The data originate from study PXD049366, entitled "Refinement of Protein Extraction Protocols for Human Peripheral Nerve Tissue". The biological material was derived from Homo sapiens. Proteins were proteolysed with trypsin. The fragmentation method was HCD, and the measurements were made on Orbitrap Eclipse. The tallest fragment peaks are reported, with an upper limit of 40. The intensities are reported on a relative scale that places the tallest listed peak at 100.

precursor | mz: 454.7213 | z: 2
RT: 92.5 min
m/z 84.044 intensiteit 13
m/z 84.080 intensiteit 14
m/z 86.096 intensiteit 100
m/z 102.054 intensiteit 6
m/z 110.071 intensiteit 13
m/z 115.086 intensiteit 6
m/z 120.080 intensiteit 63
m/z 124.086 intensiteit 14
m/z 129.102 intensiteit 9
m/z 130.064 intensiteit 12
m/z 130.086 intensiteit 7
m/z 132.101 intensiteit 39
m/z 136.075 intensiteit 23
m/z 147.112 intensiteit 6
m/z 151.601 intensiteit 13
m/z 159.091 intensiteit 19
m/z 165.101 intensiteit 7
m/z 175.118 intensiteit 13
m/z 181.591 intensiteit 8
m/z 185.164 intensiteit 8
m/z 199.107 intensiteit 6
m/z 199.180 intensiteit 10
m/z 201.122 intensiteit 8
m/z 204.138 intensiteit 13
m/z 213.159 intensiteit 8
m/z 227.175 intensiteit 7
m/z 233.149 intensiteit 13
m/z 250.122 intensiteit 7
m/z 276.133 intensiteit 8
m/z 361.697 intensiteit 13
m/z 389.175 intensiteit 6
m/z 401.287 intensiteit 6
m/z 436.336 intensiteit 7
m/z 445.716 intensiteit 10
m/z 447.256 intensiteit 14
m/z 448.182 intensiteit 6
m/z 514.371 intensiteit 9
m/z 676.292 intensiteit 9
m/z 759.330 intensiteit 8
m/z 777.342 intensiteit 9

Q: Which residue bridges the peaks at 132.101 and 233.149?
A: The gap is 101.048, which matches threonine (T), residue mass 101.048.

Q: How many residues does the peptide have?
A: The peptide has 8 residues.

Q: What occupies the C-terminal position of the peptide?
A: The residue is leucine or isoleucine (L/I).

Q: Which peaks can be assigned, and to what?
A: 132.101 -> y1 +L | 233.149 -> y2 +T | 276.133 -> b2 +FQ | 448.182 -> b4 +DG | 676.292 -> b6 +DL | 777.342 -> b7 +T | 759.330 -> b7-H2O | 445.716 -> precursor-H2O 2+ | 84.044 -> Imm-Q-NH3 | 86.096 -> Imm-L/I | 120.080 -> Imm-F

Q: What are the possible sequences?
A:
1. FQDGDLTL: 95%

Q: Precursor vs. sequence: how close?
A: Calculated m/z 454.7216 implies an error of -0.7 ppm.

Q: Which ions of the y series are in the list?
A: y1 and y2.